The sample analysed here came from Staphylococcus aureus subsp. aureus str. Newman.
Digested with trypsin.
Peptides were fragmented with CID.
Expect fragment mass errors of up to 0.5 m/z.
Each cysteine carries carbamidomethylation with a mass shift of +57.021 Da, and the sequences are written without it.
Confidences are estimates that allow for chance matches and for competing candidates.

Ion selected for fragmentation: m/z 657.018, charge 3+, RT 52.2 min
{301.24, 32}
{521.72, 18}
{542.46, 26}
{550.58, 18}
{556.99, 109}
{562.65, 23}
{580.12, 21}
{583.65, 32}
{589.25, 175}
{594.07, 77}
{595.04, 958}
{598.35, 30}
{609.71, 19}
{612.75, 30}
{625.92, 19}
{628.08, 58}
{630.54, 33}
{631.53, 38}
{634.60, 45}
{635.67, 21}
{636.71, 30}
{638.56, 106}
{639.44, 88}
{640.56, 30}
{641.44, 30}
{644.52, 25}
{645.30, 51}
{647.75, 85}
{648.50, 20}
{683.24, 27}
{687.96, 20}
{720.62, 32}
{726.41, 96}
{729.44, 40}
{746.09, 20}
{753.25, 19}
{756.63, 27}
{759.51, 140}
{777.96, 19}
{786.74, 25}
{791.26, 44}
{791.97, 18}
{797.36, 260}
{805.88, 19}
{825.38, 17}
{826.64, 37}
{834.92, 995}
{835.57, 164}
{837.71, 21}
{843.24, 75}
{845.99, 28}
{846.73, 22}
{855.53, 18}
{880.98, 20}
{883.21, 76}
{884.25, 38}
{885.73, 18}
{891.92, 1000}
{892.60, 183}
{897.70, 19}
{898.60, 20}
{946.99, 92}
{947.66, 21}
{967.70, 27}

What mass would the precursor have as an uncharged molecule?
1968.032 Da, i.e. (m/z − 1.00728) × 3.

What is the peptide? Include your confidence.
SVNPNELNTDK[Label:13C(6)15N(2)]PSMLK[Label:13C(6)15N(2)]R[Label:13C(6)15N(4)] - confident, 98%

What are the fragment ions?
301.24 b3 | 556.99 y14^3 | 595.04 y15^3 | 726.41 a7 | 729.44 y12^2 | 759.51 b14-18^2 | 834.92 y14^2 | 891.92 y15^2

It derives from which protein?
TelA-like protein SAV1406 (SAV1406, P60107), residues 98 to 114.